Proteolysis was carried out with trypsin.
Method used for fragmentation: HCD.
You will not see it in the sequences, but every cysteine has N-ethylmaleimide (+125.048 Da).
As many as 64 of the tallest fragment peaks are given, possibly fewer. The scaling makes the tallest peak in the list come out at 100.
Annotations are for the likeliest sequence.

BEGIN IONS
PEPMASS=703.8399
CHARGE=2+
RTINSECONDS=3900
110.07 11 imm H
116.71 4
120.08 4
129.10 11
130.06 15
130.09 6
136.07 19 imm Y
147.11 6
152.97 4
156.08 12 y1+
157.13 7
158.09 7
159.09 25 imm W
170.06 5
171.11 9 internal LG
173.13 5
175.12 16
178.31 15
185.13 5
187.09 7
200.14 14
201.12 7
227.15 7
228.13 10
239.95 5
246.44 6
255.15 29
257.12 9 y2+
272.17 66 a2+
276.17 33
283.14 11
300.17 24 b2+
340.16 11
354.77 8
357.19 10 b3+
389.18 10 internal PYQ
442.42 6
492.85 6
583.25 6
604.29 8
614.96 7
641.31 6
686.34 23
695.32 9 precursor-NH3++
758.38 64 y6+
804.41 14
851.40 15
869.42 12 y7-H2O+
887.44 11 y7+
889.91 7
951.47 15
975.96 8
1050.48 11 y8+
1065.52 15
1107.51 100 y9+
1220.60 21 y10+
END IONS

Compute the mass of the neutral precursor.
By the relation M = (m/z − 1.00728) × 2, M is 1405.665 Da.

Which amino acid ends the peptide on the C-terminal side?
Histidine, symbol H.

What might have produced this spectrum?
{"WLGYEPYQITH": 0.99}